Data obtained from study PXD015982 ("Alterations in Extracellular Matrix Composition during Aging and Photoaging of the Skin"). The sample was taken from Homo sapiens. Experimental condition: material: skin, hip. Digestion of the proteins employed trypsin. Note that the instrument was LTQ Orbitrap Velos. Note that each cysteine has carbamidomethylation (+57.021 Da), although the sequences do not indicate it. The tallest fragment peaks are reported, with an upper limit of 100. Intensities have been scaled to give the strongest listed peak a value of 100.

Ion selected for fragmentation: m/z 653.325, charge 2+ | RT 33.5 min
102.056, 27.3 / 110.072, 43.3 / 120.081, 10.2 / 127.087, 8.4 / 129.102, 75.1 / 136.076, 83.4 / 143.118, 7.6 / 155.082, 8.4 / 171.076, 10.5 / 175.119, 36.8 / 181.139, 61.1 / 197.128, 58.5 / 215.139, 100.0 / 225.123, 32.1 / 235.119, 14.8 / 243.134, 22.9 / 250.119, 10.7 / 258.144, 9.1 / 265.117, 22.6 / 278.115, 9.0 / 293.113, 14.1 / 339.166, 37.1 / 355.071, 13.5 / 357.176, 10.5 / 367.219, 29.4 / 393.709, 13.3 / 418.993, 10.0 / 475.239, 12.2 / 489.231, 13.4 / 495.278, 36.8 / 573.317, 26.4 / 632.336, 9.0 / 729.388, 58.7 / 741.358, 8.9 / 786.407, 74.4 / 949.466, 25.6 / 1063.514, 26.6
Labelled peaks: 181.139: y(1), 367.219: y(2), 495.278: y(3), 632.336: y(4), 729.388: y(5), 786.407: y(6), 393.709: y(6)²⁺, 949.466: y(7), 475.239: y(7)²⁺, 1063.514: y(8), 243.134: b(2), 357.176: b(3), 225.123: b(2)-H2O, 339.166: b(3)-H2O, 102.056: a(1), 215.139: a(2), 127.087: internal GP-CO, 155.082: internal GP, 235.119: internal PH, 250.119: internal NY-CO, 278.115: internal NY, 110.072: imm H, 136.076: imm Y
ID: ELNYGPHQWR(+6.02), probability 99%
Calculated monoisotopic mass: 1304.6357 Da | Explained intensity: 70% | Bonds covered: 8 of 9 | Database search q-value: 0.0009 | Protein match: Beta-galactosidase (lacZ, P00722) | Location: 944-953 | Taxon: Escherichia coli | Neutral mass: 1304.635 Da | Order not fixed by the main ion series: E1-L2